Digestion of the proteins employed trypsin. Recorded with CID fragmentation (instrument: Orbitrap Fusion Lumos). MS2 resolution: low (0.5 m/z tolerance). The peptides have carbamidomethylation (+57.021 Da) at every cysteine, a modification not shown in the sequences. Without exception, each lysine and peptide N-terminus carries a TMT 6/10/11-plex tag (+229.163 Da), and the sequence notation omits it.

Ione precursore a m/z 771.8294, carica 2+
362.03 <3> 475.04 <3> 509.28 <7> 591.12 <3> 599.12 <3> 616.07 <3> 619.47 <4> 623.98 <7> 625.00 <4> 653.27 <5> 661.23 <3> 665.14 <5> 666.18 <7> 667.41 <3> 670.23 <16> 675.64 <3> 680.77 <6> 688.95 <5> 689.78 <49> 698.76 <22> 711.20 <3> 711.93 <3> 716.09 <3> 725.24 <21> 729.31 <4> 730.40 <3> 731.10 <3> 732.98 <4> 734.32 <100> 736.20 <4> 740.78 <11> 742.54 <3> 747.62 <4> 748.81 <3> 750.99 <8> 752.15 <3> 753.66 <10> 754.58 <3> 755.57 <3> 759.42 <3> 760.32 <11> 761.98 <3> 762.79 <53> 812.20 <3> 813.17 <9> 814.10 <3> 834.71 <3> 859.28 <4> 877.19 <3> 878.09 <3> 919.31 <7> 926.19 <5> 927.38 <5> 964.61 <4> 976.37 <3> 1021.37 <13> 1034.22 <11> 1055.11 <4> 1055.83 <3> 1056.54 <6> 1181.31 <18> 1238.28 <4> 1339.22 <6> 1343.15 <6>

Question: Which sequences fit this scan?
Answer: GEDDSWDFGTGAG
Probability: 0.99
Other contenders: none

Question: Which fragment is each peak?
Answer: 762.79 p-H2O++, 1181.31 b8, 1034.22 b7, 919.31 b6, 623.98 y7, 362.03 y5

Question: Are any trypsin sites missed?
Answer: None.